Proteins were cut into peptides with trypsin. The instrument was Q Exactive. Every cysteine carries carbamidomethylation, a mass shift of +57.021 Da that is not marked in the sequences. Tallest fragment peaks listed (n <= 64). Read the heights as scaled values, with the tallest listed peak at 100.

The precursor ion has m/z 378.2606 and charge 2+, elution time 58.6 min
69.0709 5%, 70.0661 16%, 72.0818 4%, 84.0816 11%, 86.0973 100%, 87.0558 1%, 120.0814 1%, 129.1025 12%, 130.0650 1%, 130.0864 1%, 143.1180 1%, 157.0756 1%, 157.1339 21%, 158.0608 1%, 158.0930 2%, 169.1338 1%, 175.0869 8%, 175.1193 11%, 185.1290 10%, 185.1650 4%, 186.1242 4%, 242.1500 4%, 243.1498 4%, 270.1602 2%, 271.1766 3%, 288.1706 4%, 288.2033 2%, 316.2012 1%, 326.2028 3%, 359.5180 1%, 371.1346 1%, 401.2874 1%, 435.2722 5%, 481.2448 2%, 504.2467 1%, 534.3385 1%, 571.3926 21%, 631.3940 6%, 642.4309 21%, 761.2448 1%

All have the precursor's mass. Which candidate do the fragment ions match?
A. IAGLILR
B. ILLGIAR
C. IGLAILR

(A)
b and y ions with a match: 7 for A, 2 for B and 4 for C.

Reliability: high, 98%
Fragment assignments: 86.0973: imm L/I; 157.1339: a2; 642.4309: y6; 571.3926: y5; 175.1193: y1; 185.1290: b2; 242.1500: b3; 271.1766: y2-NH3; 288.2033: y2; 158.0930: y1-NH3; 401.2874: y3